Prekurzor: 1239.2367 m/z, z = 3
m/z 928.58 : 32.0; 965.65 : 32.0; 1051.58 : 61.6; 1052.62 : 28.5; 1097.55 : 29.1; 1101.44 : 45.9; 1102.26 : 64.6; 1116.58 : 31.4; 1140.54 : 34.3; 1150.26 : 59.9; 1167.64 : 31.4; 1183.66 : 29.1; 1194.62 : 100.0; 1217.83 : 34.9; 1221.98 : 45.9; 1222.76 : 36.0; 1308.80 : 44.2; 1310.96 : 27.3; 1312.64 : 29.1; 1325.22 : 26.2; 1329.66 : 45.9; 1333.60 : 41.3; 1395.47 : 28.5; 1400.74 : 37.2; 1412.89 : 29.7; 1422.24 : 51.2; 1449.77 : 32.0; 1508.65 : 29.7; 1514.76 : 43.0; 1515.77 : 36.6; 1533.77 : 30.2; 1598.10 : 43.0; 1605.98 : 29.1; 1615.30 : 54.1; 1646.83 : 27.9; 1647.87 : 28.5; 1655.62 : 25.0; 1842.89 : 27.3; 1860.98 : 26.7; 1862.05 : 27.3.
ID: AWNTDGGTANIVESDTDINNINYWSNQAYVAGNK
Assignment confidence: about even, 60%
Close rivals: none found
Neutral mass: 3714.688 Da
Assignments: {"y10": 1051.58, "y12": 1400.74, "y13": 1514.76, "y16++": 928.58, "b13": 1329.66, "b18": 1860.98, "y25-H2O++": 1412.89, "b12-NH3": 1183.66, "b13-NH3": 1312.64, "b18-H2O": 1842.89, "b29-H2O++": 1605.98, "b21++ or b11": 1101.44, "y10 13C": 1052.62, "y13 13C": 1515.77, "b18 13C": 1862.05}

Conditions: Species listed for the study: Bathymodiolus thermophilus and Bathymodiolus azoricus. Sample details: material: gill tissue. Proteins were subjected to digestion with trypsin. Fragment m/z values are accurate only to about 0.5.